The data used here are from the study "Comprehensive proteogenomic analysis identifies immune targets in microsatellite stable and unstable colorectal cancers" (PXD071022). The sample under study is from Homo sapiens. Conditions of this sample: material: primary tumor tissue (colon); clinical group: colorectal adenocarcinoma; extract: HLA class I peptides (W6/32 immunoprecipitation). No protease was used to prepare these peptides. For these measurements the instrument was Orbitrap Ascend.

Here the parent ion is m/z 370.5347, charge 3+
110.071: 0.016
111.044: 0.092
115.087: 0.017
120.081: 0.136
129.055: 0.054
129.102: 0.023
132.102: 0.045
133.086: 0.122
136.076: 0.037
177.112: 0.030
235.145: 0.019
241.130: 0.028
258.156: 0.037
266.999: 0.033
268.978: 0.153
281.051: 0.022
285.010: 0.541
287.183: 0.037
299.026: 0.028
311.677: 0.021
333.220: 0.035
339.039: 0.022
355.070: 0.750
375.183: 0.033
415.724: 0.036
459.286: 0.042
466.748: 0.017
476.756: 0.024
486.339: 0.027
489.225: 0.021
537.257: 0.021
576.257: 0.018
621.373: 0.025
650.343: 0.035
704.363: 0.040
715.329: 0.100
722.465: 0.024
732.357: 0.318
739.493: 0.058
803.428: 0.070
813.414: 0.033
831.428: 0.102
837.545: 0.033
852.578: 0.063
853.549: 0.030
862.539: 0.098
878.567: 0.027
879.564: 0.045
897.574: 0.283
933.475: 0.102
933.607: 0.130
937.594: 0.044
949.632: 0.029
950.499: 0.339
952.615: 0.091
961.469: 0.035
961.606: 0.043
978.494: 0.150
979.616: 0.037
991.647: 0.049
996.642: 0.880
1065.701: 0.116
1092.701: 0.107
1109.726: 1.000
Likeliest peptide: RSMNSRVFI (probable)
Mods: none; Monoisotopic mass: 1108.5811 Da; Precursor mass error: +1.0 ppm; Bond coverage: 6 of 8; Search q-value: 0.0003; Protein: Heterogeneous nuclear ribonucleoproteins C1/C2 (HNRNPC, P07910); Residues: 12-20; Precursor neutral mass: 1108.582 Da
Interpreted peaks: immonium F (120.081), y1 (132.102), b3 (375.183), b4 (489.225), b5 (576.257), y5 (621.373), a6 (704.363), b6-NH3 (715.329), b6 (732.357), a7 (803.428), b7-H2O (813.414), b7 (831.428), a8 (950.499), b8-NH3 (961.469), b8 (978.494)